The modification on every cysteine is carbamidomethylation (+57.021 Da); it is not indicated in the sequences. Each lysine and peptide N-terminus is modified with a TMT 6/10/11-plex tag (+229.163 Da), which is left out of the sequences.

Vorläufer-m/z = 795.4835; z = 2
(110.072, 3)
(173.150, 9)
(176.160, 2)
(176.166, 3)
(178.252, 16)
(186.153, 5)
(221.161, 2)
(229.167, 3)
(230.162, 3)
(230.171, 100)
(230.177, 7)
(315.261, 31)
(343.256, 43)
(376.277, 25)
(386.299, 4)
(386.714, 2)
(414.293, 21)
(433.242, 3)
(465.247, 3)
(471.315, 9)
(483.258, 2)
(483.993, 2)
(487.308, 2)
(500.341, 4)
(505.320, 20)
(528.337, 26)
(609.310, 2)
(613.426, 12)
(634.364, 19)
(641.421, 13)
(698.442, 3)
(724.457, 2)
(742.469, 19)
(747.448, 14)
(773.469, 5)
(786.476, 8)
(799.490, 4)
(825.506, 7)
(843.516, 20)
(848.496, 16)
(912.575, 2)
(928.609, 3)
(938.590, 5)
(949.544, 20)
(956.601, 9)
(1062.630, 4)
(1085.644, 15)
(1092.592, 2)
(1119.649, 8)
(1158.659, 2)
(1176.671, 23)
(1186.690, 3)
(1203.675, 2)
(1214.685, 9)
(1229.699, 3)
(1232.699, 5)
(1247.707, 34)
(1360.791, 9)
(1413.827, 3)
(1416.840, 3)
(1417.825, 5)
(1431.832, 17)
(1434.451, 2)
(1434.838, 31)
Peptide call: LLTQGTIEEK (0.99)
Mods: only the fixed ones | Explained intensity: 57% | Bonds covered: 6 of 9 | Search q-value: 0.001 | Organism: Desulfitobacterium hafniense | Measured neutral mass: 1588.952 Da | Stretches of unproven order: L2-G5
Identified fragments: 230.171 [whole tag], 315.261 [a1], 343.256 [b1], 376.277 [y1], 487.308 [y2-H2O], 505.320 [y2], 634.364 [y3], 724.457 [b5-H2O], 742.469 [b5], 747.448 [y4], 786.476 [precursor-H2O^2], 825.506 [b6-H2O], 843.516 [b6], 848.496 [y5], 928.609 [a7], 938.590 [b7-H2O], 956.601 [b7], 1085.644 [b8], 1186.690 [a9], 1214.685 [b9], 1229.699 [y9-H2O], 1247.707 [y9]

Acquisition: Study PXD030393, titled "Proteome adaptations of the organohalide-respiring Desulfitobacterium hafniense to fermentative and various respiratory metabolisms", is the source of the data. Biological source: Desulfitobacterium hafniense DCB-2. Experimental condition: strain: DCB-2; material: cells; extract: OFF-Gel peptide fraction; fraction: 03. The peptides come from proteins digested with trypsin. The fragmentation method was HCD, and the measurements were made on Orbitrap Fusion Lumos.